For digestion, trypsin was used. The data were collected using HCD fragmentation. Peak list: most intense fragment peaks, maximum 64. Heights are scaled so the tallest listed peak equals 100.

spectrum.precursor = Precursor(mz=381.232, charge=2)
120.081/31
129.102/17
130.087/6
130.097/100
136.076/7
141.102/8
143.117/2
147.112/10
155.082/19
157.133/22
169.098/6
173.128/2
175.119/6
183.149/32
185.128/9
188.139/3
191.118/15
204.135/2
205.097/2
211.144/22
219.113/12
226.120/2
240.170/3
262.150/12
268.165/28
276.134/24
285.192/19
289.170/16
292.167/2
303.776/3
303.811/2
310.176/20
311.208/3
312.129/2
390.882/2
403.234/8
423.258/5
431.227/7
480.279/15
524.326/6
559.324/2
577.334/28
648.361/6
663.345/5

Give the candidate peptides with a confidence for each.
* IAPGLYK (prob. 99%)

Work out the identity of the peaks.
mz,ion
129.102,y1-H2O
130.087,y1-NH3
136.076,Y immonium
147.112,y1
157.133,a2
185.128,b2
226.120,int APG
268.165,int PGL
289.170,y5²⁺
292.167,y2-H2O
310.176,y2
423.258,y3
431.227,int PGLY
480.279,y4
577.334,y5

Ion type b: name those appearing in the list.
b2.

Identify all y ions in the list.
y1, y2, y3, y4 and y5.